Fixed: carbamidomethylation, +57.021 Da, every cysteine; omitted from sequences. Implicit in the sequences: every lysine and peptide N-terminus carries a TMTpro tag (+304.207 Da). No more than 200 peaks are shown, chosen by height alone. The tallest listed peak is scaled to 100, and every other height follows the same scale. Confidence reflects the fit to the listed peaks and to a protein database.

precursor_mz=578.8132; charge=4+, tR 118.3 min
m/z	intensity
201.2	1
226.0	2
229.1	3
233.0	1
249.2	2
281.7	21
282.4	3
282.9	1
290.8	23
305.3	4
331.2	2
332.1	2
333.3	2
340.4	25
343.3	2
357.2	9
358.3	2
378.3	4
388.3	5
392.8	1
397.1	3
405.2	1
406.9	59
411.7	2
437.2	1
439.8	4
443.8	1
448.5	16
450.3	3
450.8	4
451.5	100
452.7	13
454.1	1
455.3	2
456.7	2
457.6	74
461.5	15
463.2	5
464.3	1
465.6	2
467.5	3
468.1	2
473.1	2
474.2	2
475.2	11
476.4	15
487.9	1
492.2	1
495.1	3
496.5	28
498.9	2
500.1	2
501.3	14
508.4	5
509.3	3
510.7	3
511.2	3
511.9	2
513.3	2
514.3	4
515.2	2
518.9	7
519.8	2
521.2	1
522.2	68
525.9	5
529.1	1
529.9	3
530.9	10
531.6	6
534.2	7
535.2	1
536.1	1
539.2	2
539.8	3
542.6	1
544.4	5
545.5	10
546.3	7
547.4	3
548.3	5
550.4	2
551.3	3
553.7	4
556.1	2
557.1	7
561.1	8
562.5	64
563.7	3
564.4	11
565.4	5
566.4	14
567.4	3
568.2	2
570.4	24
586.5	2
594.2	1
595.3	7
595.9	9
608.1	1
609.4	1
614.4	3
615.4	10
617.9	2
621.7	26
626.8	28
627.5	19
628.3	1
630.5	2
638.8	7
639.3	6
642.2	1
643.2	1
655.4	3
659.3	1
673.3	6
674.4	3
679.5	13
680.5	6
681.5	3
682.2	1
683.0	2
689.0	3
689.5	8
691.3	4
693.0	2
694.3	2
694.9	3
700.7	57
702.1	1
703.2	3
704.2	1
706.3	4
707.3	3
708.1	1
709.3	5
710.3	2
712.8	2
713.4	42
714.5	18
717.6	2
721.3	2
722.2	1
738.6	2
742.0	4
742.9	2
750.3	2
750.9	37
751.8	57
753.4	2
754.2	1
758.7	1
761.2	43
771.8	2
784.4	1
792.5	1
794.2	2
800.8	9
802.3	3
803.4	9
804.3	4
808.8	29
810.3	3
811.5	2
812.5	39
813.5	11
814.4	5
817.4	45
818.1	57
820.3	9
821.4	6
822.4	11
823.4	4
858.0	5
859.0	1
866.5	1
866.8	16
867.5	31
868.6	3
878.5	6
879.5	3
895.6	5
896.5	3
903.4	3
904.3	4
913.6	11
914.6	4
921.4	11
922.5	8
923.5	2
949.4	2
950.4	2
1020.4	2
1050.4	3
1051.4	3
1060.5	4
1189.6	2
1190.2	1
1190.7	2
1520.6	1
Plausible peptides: {"GFGFVTFESEDIVEK": "99%"}
Mods: only the fixed ones
Formula: C95[13C]14H164N18[15N]4O32
Theoretical neutral mass: 2311.2233 Da
Mass error: +0.2 ppm
Share of listed intensity explained: 53%
Protein: RNA-binding protein Musashi homolog 1 (Msi1, Q61474)
Species: Mus musculus
Residues whose order the peaks leave open: G1-G3, S9-D11
Identified fragments:
290.8	y2²⁺
340.4	y3²⁺
357.2	b4²⁺
406.9	b5²⁺
451.5	y1
452.7	y1 M+1
457.6	b6²⁺
522.2	b7-H2O²⁺
530.9	b7²⁺
562.5	y7²⁺
566.4	b3
567.4	b3 M+1
626.8	y8²⁺
679.5	y3
680.5	y3 M+1
700.7	y9²⁺
713.4	b4
714.5	b4 M+1
750.9	y10²⁺
751.8	b11-H2O²⁺
761.2	b11²⁺
800.8	y11²⁺
812.5	b5
813.5	b5 M+1
817.4	b12²⁺
866.8	b13²⁺
895.6	b6-H2O
896.5	b6-H2O M+1
913.6	b6
914.6	b6 M+1
1060.5	b7
1189.6	b8

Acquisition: Organism: Mus musculus. Cleavage enzyme: trypsin. Run on Orbitrap Eclipse, fragmented with CID. Low-resolution MS/MS; allow 0.5 m/z on fragment masses.